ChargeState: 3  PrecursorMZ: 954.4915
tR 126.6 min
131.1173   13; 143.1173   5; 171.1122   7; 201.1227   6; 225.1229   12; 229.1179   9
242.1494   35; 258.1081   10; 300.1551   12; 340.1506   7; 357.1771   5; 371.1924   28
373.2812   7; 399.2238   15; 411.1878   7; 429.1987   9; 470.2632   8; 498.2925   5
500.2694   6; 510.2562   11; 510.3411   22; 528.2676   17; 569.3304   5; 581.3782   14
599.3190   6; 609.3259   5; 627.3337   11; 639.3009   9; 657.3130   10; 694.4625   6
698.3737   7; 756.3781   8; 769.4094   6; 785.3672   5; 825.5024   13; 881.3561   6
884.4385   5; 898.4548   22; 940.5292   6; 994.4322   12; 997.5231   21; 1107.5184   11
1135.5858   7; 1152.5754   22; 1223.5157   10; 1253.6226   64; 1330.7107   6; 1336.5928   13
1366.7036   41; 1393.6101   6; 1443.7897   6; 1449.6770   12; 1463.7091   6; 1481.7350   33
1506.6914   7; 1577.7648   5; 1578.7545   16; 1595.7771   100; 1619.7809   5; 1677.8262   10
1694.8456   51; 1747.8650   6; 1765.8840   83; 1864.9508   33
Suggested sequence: IQEVEGLEVVAVNDLTD[-18.0106]DDMLAHLLK
Posterior probability: 0.45
Alternative assignments: IQEVEGLEVVAVNDLTDD[-18.0106]DMLAHLLK (0.45)
These differ only in where the modification sits.
Peak annotations for the leading candidate: 143.1173 (internal-GL-28), 171.1122 (internal-GL), 201.1227 (internal-EV-28), 225.1229 (b2-17), 229.1179 (internal-EV), 242.1494 (b2), 258.1081 (internal-QE), 300.1551 (internal-EGL), 357.1771 (internal-QEV), 371.1924 (b3), 373.2812 (y3), 399.2238 (internal-VEGL), 429.1987 (internal-EGLE), 470.2632 (b4), 510.3411 (y4), 581.3782 (y5), 639.3009 (b6-17), 694.4625 (y6), 769.4094 (b7), 825.5024 (y7), 898.4548 (b8), 940.5292 (y8), 997.5231 (b9), 1152.5754 (y10), 1253.6226 (y11), 1366.7036 (y12), 1481.7350 (y13), 1577.7648 (y14-18), 1578.7545 (y14-17), 1595.7771 (y14), 1677.8262 (y15-17), 1694.8456 (y15), 1747.8650 (y16-18), 1765.8840 (y16), 1864.9508 (y17)

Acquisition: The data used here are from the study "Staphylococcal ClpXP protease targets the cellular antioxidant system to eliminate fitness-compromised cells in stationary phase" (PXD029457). Sample from Staphylococcus aureus. Digest: trypsin. What were the spectra measured on? Orbitrap Fusion Lumos.